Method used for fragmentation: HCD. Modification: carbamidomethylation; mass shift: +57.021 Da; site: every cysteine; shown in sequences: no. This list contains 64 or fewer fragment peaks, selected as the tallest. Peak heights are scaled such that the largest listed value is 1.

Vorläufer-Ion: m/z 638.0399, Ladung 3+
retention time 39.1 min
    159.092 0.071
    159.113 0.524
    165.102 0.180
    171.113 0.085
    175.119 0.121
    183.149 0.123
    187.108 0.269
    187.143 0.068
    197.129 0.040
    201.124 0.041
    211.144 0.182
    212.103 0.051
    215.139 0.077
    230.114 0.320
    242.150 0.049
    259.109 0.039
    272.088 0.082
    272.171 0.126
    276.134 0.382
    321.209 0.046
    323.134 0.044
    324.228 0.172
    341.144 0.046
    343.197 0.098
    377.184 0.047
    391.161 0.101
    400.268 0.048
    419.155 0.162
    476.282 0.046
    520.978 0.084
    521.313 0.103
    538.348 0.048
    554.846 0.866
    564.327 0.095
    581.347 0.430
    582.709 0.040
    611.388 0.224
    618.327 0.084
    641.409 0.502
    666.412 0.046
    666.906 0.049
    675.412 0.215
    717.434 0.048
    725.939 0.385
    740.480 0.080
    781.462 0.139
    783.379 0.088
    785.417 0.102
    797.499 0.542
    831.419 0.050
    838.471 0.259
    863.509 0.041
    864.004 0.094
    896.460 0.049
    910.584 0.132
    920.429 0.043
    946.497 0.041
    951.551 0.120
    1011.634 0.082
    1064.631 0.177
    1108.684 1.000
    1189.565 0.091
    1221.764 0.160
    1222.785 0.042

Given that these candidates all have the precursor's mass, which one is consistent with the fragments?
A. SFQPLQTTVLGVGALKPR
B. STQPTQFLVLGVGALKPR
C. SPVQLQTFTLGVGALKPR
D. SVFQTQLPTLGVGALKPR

Final answer: D, SVFQTQLPTLGVGALKPR. b and y ion matches: 8 for A, 8 for B, 9 for C and 17 for D.

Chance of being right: 99%
Peak annotations:
175.12,y1
272.17,y2
400.27,y3
641.41,y6
321.21,y6^2+
740.48,y7
797.50,y8
910.58,y9
1011.63,y10
1108.68,y11
554.85,y11^2+
1221.76,y12
611.39,y12^2+
675.41,y13^2+
725.94,y14^2+
863.51,y16^2+
187.11,b2
666.41,y13-H2O^2+
666.91,y13-NH3^2+
717.43,y14-NH3^2+
781.46,y15-NH3^2+
159.11,a2
171.11,int. LG
183.15,int. LP-CO
187.14,int. TL-CO
197.13,int. TL-H2O
211.14,int. LP
212.10,int. QT-H2O
215.14,int. TL
230.11,int. QT
242.15,int. QL
276.13,int. FQ
343.20,int. TQL
377.18,int. FQT